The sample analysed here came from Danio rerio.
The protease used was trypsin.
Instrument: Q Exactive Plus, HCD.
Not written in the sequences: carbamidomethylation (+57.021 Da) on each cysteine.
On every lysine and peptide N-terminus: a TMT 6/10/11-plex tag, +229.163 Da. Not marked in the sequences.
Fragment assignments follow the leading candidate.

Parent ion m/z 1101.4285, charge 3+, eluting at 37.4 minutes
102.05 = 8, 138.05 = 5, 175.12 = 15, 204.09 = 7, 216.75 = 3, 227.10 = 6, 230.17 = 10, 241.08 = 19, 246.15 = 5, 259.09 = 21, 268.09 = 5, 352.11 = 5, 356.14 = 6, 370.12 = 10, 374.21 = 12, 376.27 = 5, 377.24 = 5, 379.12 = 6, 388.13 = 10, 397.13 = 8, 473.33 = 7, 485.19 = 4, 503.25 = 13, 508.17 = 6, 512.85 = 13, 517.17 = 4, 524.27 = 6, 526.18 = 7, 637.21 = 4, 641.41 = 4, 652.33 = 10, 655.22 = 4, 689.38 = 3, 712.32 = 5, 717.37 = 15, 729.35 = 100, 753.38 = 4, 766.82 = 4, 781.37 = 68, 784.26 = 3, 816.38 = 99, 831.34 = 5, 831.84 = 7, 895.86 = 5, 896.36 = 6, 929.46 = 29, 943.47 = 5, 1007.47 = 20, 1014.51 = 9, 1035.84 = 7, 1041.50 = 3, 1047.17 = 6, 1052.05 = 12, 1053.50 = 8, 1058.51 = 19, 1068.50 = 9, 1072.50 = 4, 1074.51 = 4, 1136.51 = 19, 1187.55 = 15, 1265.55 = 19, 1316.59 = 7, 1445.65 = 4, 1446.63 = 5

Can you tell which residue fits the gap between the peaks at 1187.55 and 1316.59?
The spacing comes out at 129.04. That corresponds to glutamate (E), residue mass 129.04.

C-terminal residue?
Arginine (R)

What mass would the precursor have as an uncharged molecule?
Take the m/z, subtract 1.00728, multiply what remains by 3, and you get 3301.264 Da.

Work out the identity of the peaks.
  175.12 y1 +R
  246.15 y2 +A
  374.21 y3 +Q
  503.25 y4 +E
  729.35 y6 +PE
  816.38 y7 +S
  929.46 y8 +L
  1058.51 y9 +E
  1187.55 y10 +E
  1316.59 y11 +E
  377.24 b1 +F
  524.27 b2 +M(ox)
  652.33 b3 +Q
  781.37 b4 +E
  1007.47 b6 +PE
  1136.51 b7 +E
  1265.55 b8 +E
  712.32 y6-NH3
  717.37 b4-CH4SO
  943.47 b6-CH4SO
  1072.50 b7-CH4SO
  753.38 a4
  227.10 internal-EP
  241.08 internal-EE-H2O
  259.09 internal-EE
  356.14 internal-EPE
  370.12 internal-EEE-H2O
  388.13 internal-EEE
  485.19 internal-EPEE
  517.17 internal-EEEE
  102.05 Imm-E
  230.17 cleaved tag

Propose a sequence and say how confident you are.
  FM(ox)QEPEEES(ph)S(ph)EEEEEELSPEEQAR 0.99

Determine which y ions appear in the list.
y1, y2, y3, y4, y6, y7, y8, y9, y10 and y11.

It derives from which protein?
Protein phosphatase 1, regulatory (inhibitor) subunit 2 (ppp1r2, Q6P0J0), residues 119 to 142.